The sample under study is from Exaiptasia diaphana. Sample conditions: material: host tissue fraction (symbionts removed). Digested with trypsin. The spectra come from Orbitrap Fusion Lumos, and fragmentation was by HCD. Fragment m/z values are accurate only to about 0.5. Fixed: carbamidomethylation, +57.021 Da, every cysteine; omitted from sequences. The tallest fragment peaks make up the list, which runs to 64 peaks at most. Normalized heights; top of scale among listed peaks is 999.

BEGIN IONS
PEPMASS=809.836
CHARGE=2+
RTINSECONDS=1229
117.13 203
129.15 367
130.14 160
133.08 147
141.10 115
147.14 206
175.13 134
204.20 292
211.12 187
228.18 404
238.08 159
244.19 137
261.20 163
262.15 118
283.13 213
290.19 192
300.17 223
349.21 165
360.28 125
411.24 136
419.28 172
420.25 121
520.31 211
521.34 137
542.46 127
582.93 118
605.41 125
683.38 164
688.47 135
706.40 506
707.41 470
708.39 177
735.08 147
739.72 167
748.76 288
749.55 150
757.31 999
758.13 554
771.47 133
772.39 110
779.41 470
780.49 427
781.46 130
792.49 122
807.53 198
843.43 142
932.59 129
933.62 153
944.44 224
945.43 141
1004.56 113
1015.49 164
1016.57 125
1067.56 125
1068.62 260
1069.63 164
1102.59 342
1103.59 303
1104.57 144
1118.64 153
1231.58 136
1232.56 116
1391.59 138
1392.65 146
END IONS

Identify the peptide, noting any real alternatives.
VQCESATCYCVNK
Chance of being right: 99%

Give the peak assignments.
147.14,y1
261.20,y2
360.28,y3
520.31,y4
683.38,y5
843.43,y6
944.44,y7
1015.49,y8
1102.59,y9
1231.58,y10
1391.59,y11
228.18,b2
129.15,y1-H2O
244.19,y2-NH3
211.12,b2-NH3
945.43,y7 iso1
1016.57,y8 iso1
1103.59,y9 iso1
1232.56,y10 iso1
1392.65,y11 iso1

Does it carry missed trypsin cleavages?
Zero.

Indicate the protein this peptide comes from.
Uncharacterized protein (A0A913YK56), residues 2618 to 2630.

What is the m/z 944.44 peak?
The peak at m/z 944.44 is y7: the last 7 residues (TCYCVNK), charge 1+.